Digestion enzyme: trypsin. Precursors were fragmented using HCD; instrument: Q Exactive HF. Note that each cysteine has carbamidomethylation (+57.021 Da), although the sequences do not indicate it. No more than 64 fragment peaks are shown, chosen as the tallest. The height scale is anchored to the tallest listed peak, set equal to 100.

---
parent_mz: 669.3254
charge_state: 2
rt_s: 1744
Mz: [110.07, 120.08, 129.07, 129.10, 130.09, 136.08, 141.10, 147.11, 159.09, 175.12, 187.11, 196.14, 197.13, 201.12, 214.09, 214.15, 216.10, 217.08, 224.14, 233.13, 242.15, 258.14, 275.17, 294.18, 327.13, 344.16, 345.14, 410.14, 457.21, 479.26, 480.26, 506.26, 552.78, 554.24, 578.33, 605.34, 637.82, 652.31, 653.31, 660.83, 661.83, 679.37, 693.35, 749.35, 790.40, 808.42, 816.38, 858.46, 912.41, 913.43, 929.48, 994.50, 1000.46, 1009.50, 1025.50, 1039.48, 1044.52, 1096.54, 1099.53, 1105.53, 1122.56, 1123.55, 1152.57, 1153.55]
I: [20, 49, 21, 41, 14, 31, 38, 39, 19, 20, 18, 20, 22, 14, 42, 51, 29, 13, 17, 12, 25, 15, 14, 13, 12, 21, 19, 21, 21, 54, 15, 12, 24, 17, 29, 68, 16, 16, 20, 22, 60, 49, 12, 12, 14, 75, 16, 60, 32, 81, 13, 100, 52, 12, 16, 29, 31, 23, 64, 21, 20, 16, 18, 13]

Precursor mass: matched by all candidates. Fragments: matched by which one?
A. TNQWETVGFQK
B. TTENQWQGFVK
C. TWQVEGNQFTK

Answer: A
Tally of matched b and y ions: 10 for A, 2 for B and 1 for C.

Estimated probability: 0.99
Interpreted peaks:
mz,ion
120.08,Imm-F
129.10,y1-18
130.09,y1-17
147.11,y1
159.09,Imm-W
216.10,b2
258.14,y2-17
275.17,y2
327.13,b3-17
344.16,b3
479.26,y4
552.78,y9-18^2+
578.33,y5
679.37,y6
808.42,y7
994.50,y8
1105.53,y9-17
1122.56,y9